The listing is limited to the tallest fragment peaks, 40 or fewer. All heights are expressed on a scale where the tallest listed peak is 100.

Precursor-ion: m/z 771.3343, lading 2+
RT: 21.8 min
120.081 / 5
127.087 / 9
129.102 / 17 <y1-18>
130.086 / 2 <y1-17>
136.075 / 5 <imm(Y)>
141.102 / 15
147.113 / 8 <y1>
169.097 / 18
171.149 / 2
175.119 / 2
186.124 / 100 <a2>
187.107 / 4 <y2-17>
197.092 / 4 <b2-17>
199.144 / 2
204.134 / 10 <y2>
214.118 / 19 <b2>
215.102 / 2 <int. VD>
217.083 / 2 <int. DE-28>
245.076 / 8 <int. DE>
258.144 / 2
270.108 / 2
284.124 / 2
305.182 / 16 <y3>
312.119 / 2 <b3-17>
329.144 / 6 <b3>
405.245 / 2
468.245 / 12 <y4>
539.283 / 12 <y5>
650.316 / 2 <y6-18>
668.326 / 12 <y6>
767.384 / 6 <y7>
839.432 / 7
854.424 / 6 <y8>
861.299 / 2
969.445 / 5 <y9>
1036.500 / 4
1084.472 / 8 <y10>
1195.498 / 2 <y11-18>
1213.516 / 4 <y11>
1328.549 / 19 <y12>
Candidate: NVDEDDSVEAYTGK [99%]
Mods: none
Precursor error: +0.7 ppm
Intensity explained: 80%
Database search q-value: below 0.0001
Residues the ladder does not order: N1-V2

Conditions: Material from Salmonella enterica subsp. enterica serovar Cerro was analysed. Conditions of this sample: strain: Cerro 87; material: cell lysate pull-down; medium: LB; treatment: PT-modified DNA probe B12 pull-down. The protein sample was treated with trypsin for digestion. Spectrometer: Q Exactive.